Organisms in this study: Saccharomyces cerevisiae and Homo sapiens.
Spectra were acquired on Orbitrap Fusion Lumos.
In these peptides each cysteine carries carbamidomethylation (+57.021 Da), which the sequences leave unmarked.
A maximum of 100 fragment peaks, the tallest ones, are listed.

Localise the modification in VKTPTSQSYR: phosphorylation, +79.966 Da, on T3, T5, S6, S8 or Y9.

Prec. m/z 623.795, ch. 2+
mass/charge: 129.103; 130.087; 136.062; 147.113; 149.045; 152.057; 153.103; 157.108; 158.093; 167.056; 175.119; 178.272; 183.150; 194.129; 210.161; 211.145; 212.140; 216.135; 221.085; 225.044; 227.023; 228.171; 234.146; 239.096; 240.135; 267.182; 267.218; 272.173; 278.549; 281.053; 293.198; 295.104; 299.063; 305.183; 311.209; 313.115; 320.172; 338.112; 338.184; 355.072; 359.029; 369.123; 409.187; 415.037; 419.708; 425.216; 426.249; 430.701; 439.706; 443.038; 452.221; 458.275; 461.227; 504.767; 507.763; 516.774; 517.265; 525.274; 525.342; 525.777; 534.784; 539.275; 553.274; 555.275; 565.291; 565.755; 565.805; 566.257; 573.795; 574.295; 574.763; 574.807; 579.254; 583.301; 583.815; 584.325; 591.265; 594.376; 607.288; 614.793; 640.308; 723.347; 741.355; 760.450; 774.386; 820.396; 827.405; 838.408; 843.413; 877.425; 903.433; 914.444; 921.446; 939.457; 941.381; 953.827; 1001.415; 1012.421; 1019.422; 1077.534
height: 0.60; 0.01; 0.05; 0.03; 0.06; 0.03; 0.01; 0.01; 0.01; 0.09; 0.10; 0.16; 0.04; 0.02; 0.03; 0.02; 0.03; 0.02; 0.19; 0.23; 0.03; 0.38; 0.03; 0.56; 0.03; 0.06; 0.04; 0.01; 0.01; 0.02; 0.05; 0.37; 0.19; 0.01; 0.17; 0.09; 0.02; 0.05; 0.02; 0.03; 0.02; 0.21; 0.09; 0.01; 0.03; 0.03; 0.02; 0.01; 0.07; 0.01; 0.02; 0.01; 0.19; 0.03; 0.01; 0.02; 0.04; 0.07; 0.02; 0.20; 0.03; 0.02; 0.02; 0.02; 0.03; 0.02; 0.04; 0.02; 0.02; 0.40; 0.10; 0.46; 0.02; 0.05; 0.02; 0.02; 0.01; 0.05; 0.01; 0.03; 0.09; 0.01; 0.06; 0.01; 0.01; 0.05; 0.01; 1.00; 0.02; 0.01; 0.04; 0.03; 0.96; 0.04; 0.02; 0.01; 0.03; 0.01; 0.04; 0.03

It sits on T3: VKT[Phospho]PTSQSYR. The site that agrees with b3 at 409.187, y6 at 741.355 and y7 at 838.408 is T3 and not T5. The signal assigned to b3 at 409.187, y5 at 640.308 and y7 at 838.408 is compatible with T3 and not with S6. It is T3, and not S8, that fits b3 at 409.187, y5 at 640.308 and y7 at 838.408.

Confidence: 0.99
Interpreted peaks:
y1-H2O: 157.11
y1-NH3: 158.09
y1: 175.12
b2-H2O: 210.16
b2-NH3: 211.15
b2: 228.17
b3-H3PO4: 311.21
y2-H2O: 320.17
y2: 338.18
b3: 409.19
y7^2+: 419.71
y3: 425.22
y8-H3PO4^2+: 461.23
y9-H3PO4^2+: 525.27
y4: 553.27
y9-NH3^2+: 565.76
parent-H3PO4^2+: 574.81
b5: 607.29
parent-H2O^2+: 614.79
y5: 640.31
y6-H2O: 723.35
y6: 741.36
y7-H2O: 820.40
y7: 838.41
y8-H3PO4: 921.45
y8-H2O: 1001.42
y8: 1019.42